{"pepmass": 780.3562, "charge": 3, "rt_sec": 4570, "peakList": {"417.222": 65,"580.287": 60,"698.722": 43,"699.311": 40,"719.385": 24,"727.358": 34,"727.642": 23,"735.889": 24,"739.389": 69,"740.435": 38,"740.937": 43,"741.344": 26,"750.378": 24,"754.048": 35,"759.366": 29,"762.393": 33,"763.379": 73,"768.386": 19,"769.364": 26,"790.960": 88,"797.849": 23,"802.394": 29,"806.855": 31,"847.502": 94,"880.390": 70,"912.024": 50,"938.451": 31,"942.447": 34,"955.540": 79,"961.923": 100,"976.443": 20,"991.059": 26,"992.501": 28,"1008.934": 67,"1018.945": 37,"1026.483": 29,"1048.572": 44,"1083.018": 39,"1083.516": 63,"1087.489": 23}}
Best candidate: RMDPLSEEEFYSQFYNQR
Match confidence: good, 90%
Alternative assignments: n/a
Modifications: none
Theoretical neutral mass: 2338.0324 Da
Intensity explained: 30%
Cleavages seen: 6 of 17
From protein: DNA dC->dU-editing enzyme APOBEC-3 (Apobec3, Q99J72)
Residues: 243-260
Species: Mus musculus
Precursor neutral mass: 2338.047 Da
Stretches of unproven order: R1-E9, F10-Y11, S12-Q13, Q17-R18
Fragment assignments: y3 (417.222); y4 (580.287); y5 (727.358); y7 (942.447); b9 (1087.489); b11++ (699.311); b13++ (806.855); b14++ (880.390); b15++ (961.923); b16++ (1018.945); b13-H2O++ (797.849)

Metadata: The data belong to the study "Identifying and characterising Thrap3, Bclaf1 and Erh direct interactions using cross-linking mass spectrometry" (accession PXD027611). In terms of species, the sample is from Mus musculus. Sample conditions: strain: mouse embryonic stem cells; material: nuclear extract; treatment: DSSO cross-linking; extract: anti-ARID1A immunoprecipitation, high-pH reversed-phase fractionated. Enzyme: trypsin. These are CID spectra acquired on Orbitrap Fusion Lumos.